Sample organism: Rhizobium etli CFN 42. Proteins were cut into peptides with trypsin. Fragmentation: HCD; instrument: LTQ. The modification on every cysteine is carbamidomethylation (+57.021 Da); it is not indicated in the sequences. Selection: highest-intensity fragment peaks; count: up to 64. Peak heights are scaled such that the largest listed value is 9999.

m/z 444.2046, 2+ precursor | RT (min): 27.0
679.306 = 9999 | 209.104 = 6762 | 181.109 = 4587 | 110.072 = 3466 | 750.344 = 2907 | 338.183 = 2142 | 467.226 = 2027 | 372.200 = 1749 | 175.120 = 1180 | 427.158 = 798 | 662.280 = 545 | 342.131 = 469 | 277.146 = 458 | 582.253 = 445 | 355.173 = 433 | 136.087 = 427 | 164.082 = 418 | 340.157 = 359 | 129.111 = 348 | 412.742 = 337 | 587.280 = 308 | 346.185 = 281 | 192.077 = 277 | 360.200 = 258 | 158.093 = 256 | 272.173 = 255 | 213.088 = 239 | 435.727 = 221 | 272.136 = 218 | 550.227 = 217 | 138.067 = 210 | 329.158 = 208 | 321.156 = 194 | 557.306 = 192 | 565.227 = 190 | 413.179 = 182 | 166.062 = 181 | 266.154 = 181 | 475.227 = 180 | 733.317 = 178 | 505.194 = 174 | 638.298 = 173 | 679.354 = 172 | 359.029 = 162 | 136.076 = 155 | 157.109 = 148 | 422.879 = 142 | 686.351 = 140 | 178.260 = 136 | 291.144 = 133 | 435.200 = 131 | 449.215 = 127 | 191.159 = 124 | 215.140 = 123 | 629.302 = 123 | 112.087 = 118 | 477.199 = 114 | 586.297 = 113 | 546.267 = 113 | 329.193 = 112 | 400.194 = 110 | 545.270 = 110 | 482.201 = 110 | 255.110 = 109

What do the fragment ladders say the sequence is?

Charge 2+ and m/z 444.2046 put the neutral mass of the precursor at 886.395 Da.

y-ion series, C-terminus onward, starting at 19.018 (water plus a proton):
y1 175.120: +156.102 = R
y2 338.183: +163.063 = Y
y3 467.226: +129.043 = E
y4 582.253: +115.027 = D
y5 679.306: +97.053 = P
y6 750.344: +71.038 = A
Delta (MH+ - last y): 137.06 = H

b series from the N-terminal end, starting value H+ (1.007):
b2 209.104: +208.097 = a gap that fits A + H (order open)
b? 550.227: +341.123 = a stretch of undetermined residues
Going from the last b ion to the whole peptide (MH+ minus water): 319.16 = a gap that fits R + Y (order open)

HAPDEYR matches; calculated mass 886.393 Da.

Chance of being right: 99%
Annotation: immonium H = 110.07 | immonium R-NH3 = 112.09 | immonium Y = 136.08 | y1-H2O = 157.11 | y1-NH3 = 158.09 | y1 = 175.12 | a2 = 181.11 | b2 = 209.10 | int PD = 213.09 | y2-NH3 = 321.16 | y2 = 338.18 | y5++ = 340.16 | int PDE = 342.13 | precursor-H2O++ = 435.20 | y3-H2O = 449.22 | y3 = 467.23 | int PDEY = 505.19 | b5 = 550.23 | y4-NH3 = 565.23 | y4 = 582.25 | y5-NH3 = 662.28 | y5 = 679.31 | y6-NH3 = 733.32 | y6 = 750.34